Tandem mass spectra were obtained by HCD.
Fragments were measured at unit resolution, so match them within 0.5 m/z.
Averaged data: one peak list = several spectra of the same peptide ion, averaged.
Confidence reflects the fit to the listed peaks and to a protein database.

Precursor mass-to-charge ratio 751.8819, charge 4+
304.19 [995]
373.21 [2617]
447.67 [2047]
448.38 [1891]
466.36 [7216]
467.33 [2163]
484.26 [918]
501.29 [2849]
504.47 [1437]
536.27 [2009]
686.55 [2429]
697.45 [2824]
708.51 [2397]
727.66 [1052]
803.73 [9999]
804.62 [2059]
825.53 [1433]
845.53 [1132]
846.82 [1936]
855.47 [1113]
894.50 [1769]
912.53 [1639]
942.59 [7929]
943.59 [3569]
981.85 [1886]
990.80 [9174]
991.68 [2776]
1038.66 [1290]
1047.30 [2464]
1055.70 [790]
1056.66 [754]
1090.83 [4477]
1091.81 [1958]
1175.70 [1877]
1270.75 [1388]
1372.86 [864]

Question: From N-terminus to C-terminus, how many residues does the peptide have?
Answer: 28 residues long.

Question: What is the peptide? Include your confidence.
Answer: PM(+15.99)QAGPVQSISSLSPHTSQLPHNQPPPR - 0.99

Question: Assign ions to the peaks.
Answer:
m/z 803.73: y14^2
m/z 990.80: y18^2
m/z 942.59: y8
m/z 466.36: y4
m/z 1090.83: y20^2
m/z 943.59: y8 isotope
m/z 501.29: b5
m/z 697.45: b7
m/z 373.21: b3
m/z 1047.30: y19^2
m/z 686.55: y12^2
m/z 708.51: y6
m/z 467.33: y4 isotope
m/z 536.27: y14^3
m/z 448.38: y4-H2O
m/z 894.50: b9-H2O or y16-H2O^2
m/z 912.53: b9
m/z 825.53: b8
m/z 1270.75: y11
m/z 845.53: y7
m/z 727.66: y20^3
m/z 484.26: b5-NH3
m/z 1055.70: y9

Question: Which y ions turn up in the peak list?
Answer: y4, y6, y7, y8, y9, y11, y12, y14, y18, y19 and y20.

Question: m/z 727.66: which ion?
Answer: The m/z 727.66 peak is y20^3, meaning the last 20 residues (SISSLSPHTSQLPHNQPPPR), charge 3+.

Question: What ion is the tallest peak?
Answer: The peak at m/z 803.73 is assigned to y14^2, which represents the last 14 residues (PHTSQLPHNQPPPR), charge 2+.